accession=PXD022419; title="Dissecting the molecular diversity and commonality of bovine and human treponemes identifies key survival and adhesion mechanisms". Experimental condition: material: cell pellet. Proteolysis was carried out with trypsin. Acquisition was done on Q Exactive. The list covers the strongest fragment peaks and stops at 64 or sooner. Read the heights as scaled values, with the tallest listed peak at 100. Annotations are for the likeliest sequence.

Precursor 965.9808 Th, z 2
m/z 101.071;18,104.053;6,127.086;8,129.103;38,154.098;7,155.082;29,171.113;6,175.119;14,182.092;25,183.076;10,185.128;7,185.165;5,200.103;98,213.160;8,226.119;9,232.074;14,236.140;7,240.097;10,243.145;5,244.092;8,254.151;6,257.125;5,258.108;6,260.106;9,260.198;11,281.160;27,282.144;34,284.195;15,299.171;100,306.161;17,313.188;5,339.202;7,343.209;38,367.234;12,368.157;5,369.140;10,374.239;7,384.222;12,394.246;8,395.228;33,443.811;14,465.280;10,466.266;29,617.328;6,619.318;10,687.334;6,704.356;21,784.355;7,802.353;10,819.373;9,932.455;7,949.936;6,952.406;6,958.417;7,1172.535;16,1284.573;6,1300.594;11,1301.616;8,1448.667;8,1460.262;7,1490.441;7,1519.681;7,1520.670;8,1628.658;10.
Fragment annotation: 101.071 -> a1, 104.053 -> imm(M), 171.113 -> internal-AV, 182.092 -> b2-H2O, 183.076 -> b2-NH3, 185.128 -> internal-LA, 185.165 -> internal-VL-CO, 200.103 -> b2, 213.160 -> internal-VL, 240.097 -> internal-QE-H2O, 243.145 -> internal-NK, 244.092 -> internal-NE, 257.125 -> internal-QQ, 258.108 -> internal-QE, 260.106 -> internal-MQ, 260.198 -> y2, 281.160 -> b3-H2O, 282.144 -> b3-NH3, 284.195 -> internal-AVL, 299.171 -> b3, 374.239 -> y3, 394.246 -> b4-H2O, 395.228 -> b4-NH3, 465.280 -> b5-H2O, 466.266 -> b5-NH3, 617.328 -> y5, 687.334 -> y6-NH3, 704.356 -> y6, 802.353 -> y7-NH3, 819.373 -> y7, 932.455 -> y8, 1172.535 -> y10-NH3, 1300.594 -> y11-NH3, 1448.667 -> y12, 1519.681 -> y13
Candidates: {"QAVLAMQQELDSNENKL": "99%"}
Modifications: none | Chemical formula: C80H135N23O30S | Calculated mass: 1929.9466 Da | Share of listed intensity explained: 64% | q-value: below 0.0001 | Source protein: N5-carboxyaminoimidazole ribonucleotide mutase (purE, A0A0B7GTV9) | Position in protein: 148-164 | Observed mass: 1929.947 Da